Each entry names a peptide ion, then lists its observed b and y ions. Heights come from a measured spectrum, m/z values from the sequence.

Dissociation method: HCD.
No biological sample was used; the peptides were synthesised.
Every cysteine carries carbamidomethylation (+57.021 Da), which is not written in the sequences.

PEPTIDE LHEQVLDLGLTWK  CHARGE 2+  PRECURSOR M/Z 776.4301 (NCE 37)
251.150 / 100 "b2"
380.193 / 35 "b3"
333.192 / 29 "y2"
434.240 / 21 "y3"
147.113 / 15 "y1"
604.345 / 13 "y5"
717.429 / 13 "y6"
508.251 / 12 "b4"
607.320 / 12 "b5"
835.431 / 9 "b7"
832.456 / 8 "y7"
945.540 / 7 "y8"
1005.536 / 7 "b9"
547.324 / 6 "y4"
720.404 / 6 "b6"
1301.710 / 5 "y11"
1044.609 / 4 "y9"
719.888 / 3 "y12++"
948.515 / 3 "b8"
1172.667 / 3 "y10"
610.338 / 1 "b11++"

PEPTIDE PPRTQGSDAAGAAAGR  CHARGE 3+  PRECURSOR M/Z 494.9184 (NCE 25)
502.273 / 100 "y6"
491.241 / 63 "b10++"
420.204 / 61 "b8++"
455.723 / 51 "b9++"
693.348 / 50 "y15++"
573.310 / 40 "y7"
374.215 / 31 "y4"
644.347 / 24 "y8"
445.252 / 18 "y5"
519.752 / 15 "b11++"
555.270 / 13 "b12++"
303.178 / 12 "y3"
910.438 / 12 "b9"
839.401 / 9 "b8"
287.159 / 6 "y7++"
590.789 / 6 "b13++"
759.374 / 6 "y9"
362.690 / 5 "b7++"
724.374 / 4 "b7"
981.475 / 4 "b10"
232.140 / 3 "y2"
580.320 / 3 "b5"
644.821 / 3 "y14++"
223.130 / 2 "y5++"
251.640 / 2 "y6++"
290.664 / 2 "b5++"
322.677 / 2 "y8++"
626.307 / 2 "b14++"
637.342 / 2 "b6"
1038.496 / 2 "b11"
319.174 / 1 "b6++"
903.428 / 1 "y11"

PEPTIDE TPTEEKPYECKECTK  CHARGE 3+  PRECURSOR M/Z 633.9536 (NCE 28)
851.377 / 100 "y13++"
800.853 / 29 "y12++"
199.108 / 26 "b2"
736.331 / 23 "y11++"
413.183 / 17 "y6++"
607.763 / 17 "y9++"
1214.518 / 15 "y9"
671.810 / 12 "y10++"
825.359 / 12 "y6"
899.903 / 12 "y14++"
147.113 / 9 "y1"
537.234 / 6 "y4"
877.374 / 6 "b14++"
300.155 / 5 "b3"
538.251 / 5 "b9++"
558.241 / 5 "b5"
665.329 / 5 "y5"
682.314 / 5 "b11++"
954.402 / 5 "y7"
408.191 / 3 "y3"
429.198 / 3 "b4"
686.336 / 3 "b6"
1075.494 / 3 "b9"

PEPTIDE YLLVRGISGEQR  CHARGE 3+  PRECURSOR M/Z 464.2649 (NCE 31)
557.820 / 100 "y10++"
614.362 / 35 "y11++"
501.278 / 13 "y9++"
303.178 / 10 "y2"
277.155 / 6 "b2"
576.274 / 4 "y5"
746.379 / 4 "y7"
451.744 / 3 "y8++"
175.119 / 2 "y1"
489.242 / 2 "y4"

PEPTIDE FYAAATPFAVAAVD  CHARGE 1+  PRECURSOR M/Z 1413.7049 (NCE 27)
789.414 / 100 "y8"
1039.525 / 61 "b10"
625.298 / 39 "b6"
1181.599 / 35 "b12"
940.456 / 32 "b9"
1110.562 / 32 "b11"
1280.667 / 25 "b13"
890.462 / 17 "y9"
869.419 / 16 "b8"
524.250 / 12 "b5"
453.213 / 9 "b4"
722.351 / 8 "b7"
382.176 / 6 "b3"
311.139 / 3 "b2"
1103.573 / 3 "y12"

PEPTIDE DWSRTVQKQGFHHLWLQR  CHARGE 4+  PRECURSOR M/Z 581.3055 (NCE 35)
602.341 / 100 "y4"
674.370 / 78 "y16+++"
715.425 / 61 "y5"
175.119 / 47 "y1"
735.865 / 46 "b12++"
426.746 / 45 "y6++"
416.262 / 38 "y3"
597.320 / 38 "y9++"
725.397 / 27 "y11++"
852.484 / 27 "y6"
745.363 / 21 "b6"
495.275 / 19 "y7++"
565.291 / 17 "b9++"
873.421 / 17 "b7"
302.114 / 16 "b2"
661.349 / 16 "y10++"
646.294 / 15 "b5"
303.178 / 13 "y2"
804.395 / 10 "b13++"
545.247 / 7 "b4"
574.294 / 7 "b14+++"
536.599 / 6 "b13+++"
483.934 / 5 "y11+++"
568.809 / 5 "y8++"
1001.516 / 5 "b8"
323.651 / 4 "b5++"
789.426 / 4 "y12++"
989.543 / 4 "y7"
636.320 / 3 "b15+++"
273.127 / 2 "b4++"
301.674 / 2 "y4++"
358.216 / 2 "y5++"
373.185 / 2 "b6++"
526.620 / 2 "y12+++"
860.937 / 2 "b14++"
1193.633 / 2 "y9"
389.146 / 1 "b3"
501.262 / 1 "b8++"
593.802 / 1 "b10++"

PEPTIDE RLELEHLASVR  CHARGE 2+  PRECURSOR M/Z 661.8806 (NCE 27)
175.119 / 100 "y1"
641.362 / 93 "b5"
682.399 / 87 "y6"
1148.642 / 56 "b10"
399.235 / 54 "b3"
1166.653 / 48 "y10"
924.526 / 47 "y8"
525.291 / 25 "b9++"
481.775 / 22 "b8++"
389.714 / 21 "b6++"
778.421 / 18 "b6"
891.505 / 15 "b7"
1053.569 / 15 "y9"
583.830 / 13 "y10++"
811.442 / 10 "y7"
432.257 / 9 "y4"
446.256 / 9 "b7++"
574.825 / 9 "b10++"
270.192 / 8 "b2"
545.341 / 8 "y5"
274.187 / 6 "y2"
527.288 / 6 "y9++"